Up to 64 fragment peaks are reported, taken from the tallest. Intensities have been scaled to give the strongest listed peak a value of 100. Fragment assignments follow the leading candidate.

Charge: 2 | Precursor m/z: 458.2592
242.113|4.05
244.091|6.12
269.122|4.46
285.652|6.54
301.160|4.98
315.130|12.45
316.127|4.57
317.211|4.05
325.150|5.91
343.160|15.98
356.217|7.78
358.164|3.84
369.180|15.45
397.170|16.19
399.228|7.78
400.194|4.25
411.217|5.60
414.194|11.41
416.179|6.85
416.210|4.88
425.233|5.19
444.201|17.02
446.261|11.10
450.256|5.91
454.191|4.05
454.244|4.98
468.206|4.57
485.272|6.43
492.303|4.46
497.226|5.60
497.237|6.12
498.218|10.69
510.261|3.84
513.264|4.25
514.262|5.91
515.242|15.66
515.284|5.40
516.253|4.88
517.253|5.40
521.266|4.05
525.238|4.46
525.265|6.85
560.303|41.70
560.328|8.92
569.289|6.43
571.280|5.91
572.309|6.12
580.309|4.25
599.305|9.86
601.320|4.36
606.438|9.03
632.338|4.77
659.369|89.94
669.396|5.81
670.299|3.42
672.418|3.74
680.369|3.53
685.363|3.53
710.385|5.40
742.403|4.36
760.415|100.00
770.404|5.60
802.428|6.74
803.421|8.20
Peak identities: y4 (446.261) | y5 (560.303) | y6 (659.369) | y7 (760.415) | b3 (356.217) | b5 (599.305) | y7-18 (742.403) | internal-NE (244.091) | internal-NEA (315.130) | internal-VNE-18 (325.150) | internal-VNE (343.160) | internal-VNEA (414.194)
Plausible peptides:
#1 (ac)-LTVNEAVK	good
PTMs: acetylation on the N-terminus
Chemical formula: C40H70N10O14
Calculated mass: 914.5073 Da
Mass error: -3.8 ppm
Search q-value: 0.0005
Observed mass: 914.504 Da
Stretches of unproven order: A6-K8

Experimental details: The biological material was derived from Homo sapiens. Cell lysates immunoprecipitated with anti-Golm1 mAb or IgG on beads, eluted, digested for proteomics; LC-MS/MS on Bruker timsTOF. Cleavage enzyme: trypsin. Recorded on Bruker Daltonics timsTOF series.